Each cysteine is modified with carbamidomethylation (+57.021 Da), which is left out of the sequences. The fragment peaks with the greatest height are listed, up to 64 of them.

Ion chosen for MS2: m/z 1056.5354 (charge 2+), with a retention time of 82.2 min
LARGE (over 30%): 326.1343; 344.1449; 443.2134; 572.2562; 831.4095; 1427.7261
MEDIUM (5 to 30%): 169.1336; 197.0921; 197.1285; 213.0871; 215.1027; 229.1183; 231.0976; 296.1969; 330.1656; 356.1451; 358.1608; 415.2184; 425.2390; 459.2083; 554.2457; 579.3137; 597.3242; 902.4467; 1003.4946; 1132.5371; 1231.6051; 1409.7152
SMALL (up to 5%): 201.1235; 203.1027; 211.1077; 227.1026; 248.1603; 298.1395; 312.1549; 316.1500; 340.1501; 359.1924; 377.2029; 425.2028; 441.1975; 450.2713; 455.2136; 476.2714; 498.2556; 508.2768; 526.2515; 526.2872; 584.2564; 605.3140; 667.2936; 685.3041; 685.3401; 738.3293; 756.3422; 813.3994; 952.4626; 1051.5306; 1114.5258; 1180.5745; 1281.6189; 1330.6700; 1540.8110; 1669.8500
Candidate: (ac)-ATEVEIPVVETAPEEVETK
Posterior probability: 0.99
Modified residues: acetylation on the N-terminus
Error: +1.9 ppm
Cleavages seen: 15 of 18
Neutral mass: 2111.056 Da
Ions assigned: {"b4": 443.2134, "b3": 344.1449, "y13": 1427.7261, "b5": 572.2562, "b3-H2O": 326.1343, "y7": 831.4095, "internal-EV": 229.1183, "internal-TEVE": 459.2083, "y8": 902.4467, "b2-H2O": 197.0921, "b2": 215.1027, "internal-TE": 231.0976, "y9": 1003.4946, "y10": 1132.5371, "y11": 1231.6051, "a4": 415.2184, "internal-PV": 197.1285, "b5-H2O": 554.2457, "internal-EVE": 358.1608, "internal-PVVETA": 597.3242, "internal-PVVE": 425.2390, "internal-PV-CO": 169.1336, "internal-PVV": 296.1969, "internal-PEE": 356.1451, "internal-TE-H2O": 213.0871, "y13-H2O": 1409.7152, "internal-TEV": 330.1656, "y4": 476.2714, "internal-PEEVE": 584.2564, "internal-PEEV": 455.2136, "y3-H2O": 359.1924, "b6": 685.3401, "b4-H2O": 425.2028, "y2": 248.1603, "y3": 377.2029, "y7-H2O": 813.3994, "y5": 605.3140, "a3": 316.1500, "internal-EVE-H2O": 340.1501, "internal-PVVET": 526.2872, "y14": 1540.8110, "internal-EV-H2O": 211.1077, "internal-APE": 298.1395, "internal-TEV-H2O": 312.1549, "y15": 1669.8500, "internal-PE": 227.1026, "y10-H2O": 1114.5258, "y12": 1330.6700, "internal-PEEVET": 685.3041, "internal-EV-CO": 201.1235, "internal-TE-CO": 203.1027}

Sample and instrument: The digest was prepared with trypsin. Mass spectrometer: Q Exactive.